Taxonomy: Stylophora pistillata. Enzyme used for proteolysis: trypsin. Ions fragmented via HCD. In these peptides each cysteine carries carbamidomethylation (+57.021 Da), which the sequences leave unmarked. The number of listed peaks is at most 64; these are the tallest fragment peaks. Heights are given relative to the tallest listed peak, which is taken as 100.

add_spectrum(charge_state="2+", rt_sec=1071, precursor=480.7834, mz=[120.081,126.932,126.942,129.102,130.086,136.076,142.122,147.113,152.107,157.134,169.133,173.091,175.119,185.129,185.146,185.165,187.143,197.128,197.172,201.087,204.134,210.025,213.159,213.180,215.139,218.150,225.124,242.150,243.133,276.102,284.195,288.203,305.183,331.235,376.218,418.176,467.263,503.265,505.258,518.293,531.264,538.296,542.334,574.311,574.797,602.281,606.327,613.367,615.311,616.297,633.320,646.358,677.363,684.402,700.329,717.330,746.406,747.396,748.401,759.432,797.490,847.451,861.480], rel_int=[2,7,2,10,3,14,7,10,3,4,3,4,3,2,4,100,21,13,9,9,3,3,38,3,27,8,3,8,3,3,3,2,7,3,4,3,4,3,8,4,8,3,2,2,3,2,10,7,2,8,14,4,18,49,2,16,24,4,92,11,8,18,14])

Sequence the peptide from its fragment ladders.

Precursor at m/z 480.7834 and 2+, hence neutral mass 959.552 Da.

The y-ion series, read from the C-terminus, with a start of 19.018 (water plus a proton):
y1 147.113: +128.095 = K
y2 218.150: +71.037 = A
y3 331.235: +113.085 = L/I
y5 606.327: +275.092 = possibly M(+15.99) + Q (order not shown)
y6 677.363: +71.036 = A
y7 748.401: +71.038 = A
y8 861.480: +113.079 = L/I
Step from the last y ion to MH+: 99.08 = V

b ions: N-terminus first, starting mass one proton (1.007):
b2 213.159: +212.152 = possibly L/I + V (order not shown)
b3 284.195: +71.036 = A

Partial sequence: VLAA{275.092}LAK. Each L may be isoleucine.

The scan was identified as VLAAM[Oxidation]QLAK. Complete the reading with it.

M[Oxidation]Q weighs 275.094, for the gap of 275.092.
The peptide's calculated mass is 959.547 Da.

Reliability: secure, 99%
Peaks accounted for: {"147.113": "y1", "218.150": "y2", "331.235": "y3", "606.327": "y5", "677.363": "y6", "748.401": "y7", "861.480": "y8", "213.159": "b2", "284.195": "b3", "129.102": "y1-H2O", "130.086": "y1-NH3", "613.367": "y6-CH4SO", "684.402": "y7-CH4SO", "797.490": "y8-CH4SO", "185.165": "a2", "157.134": "int(LA-CO)", "185.129": "int(LA)", "242.150": "int(QL)", "276.102": "int(M[Oxidation]Q)", "418.176": "int(AAM[Oxidation]Q)"}